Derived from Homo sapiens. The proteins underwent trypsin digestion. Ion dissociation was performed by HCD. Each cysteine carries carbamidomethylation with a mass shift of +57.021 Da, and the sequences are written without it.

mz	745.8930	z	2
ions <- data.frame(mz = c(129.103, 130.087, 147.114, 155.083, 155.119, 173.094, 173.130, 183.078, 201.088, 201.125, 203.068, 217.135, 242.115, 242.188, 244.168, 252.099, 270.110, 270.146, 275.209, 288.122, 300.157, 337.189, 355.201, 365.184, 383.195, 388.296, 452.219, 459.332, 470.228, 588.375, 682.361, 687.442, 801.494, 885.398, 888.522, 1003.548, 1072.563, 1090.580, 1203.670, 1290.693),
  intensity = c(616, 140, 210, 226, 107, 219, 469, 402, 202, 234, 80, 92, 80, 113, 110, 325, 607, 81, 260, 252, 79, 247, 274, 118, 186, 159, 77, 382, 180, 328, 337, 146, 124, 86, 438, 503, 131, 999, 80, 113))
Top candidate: Q[Deamidated]ASLSDSNVEALKK, 0.99
Modified residues: deamidation on Q1
Formula: C62H107N17O25
Theoretical neutral mass: 1489.7624 Da
Precursor error: +6.1 ppm
Explained intensity: 79%
Cleavages seen: 12 of 13
Organism: Homo sapiens
Precursor neutral mass: 1489.771 Da
Annotation: 129.103 = y1-H2O, 130.087 = y1-NH3, 147.114 = y1, 173.094 = a2, 173.130 = internal SL-CO, 183.078 = b2-H2O, 201.088 = b2, 201.125 = internal SL, 203.068 = internal SD, 242.188 = internal LK, 270.110 = b3-H2O, 275.209 = y2, 288.122 = b3, 300.157 = internal VEA, 383.195 = b4-H2O, 388.296 = y3, 459.332 = y4, 470.228 = b5-H2O, 588.375 = y5, 687.442 = y6, 801.494 = y7, 885.398 = b9-H2O, 888.522 = y8, 1003.548 = y9, 1072.563 = y10-H2O, 1090.580 = y10, 1203.670 = y11, 1290.693 = y12